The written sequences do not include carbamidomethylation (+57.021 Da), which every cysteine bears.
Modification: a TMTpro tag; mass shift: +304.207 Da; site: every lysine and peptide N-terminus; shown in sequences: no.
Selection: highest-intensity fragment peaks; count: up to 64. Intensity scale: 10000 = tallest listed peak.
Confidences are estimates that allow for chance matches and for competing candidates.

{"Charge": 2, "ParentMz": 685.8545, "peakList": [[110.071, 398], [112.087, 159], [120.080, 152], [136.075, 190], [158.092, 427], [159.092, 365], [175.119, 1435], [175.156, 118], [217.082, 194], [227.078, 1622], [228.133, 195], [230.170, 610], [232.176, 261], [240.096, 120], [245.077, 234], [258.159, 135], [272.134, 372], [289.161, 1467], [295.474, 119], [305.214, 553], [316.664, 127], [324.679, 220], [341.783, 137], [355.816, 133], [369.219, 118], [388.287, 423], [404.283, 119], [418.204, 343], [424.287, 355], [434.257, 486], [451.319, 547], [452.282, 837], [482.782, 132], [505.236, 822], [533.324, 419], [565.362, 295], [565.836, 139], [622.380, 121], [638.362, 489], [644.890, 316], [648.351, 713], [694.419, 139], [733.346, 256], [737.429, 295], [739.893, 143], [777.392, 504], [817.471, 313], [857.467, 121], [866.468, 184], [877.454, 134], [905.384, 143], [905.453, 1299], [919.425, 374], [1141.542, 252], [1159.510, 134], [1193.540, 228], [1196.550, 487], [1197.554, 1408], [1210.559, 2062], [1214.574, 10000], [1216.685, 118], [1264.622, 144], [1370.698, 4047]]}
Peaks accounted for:
m/z 175.119: y1 +R
m/z 289.161: y2 +N
m/z 418.204: y3 +E
m/z 505.236: y4 +S
m/z 733.346: y6 +VE
m/z 919.425: y7 +W
m/z 452.282: b1 +F
m/z 638.362: b2 +W
m/z 737.429: b3 +V
m/z 866.468: b4 +E
m/z 158.092: y1-NH3
m/z 272.134: y2-NH3
m/z 424.287: a1
m/z 1370.698: parent
m/z 112.087: immonium R-NH3
m/z 120.080: immonium F
m/z 159.092: immonium W
m/z 305.214: whole tag
Top candidate: FWVESENR - 99%
Molecular formula: C56[13C]7H92N14[15N]2O18
Monoisotopic mass: 1369.6951 Da
Mass error: -0.5 ppm
Matched intensity: 33%
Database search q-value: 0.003

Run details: Protein cleavage by trypsin. Run on Orbitrap Exploris 480. Charge deconvolution was applied to those fragments whose charge was readable.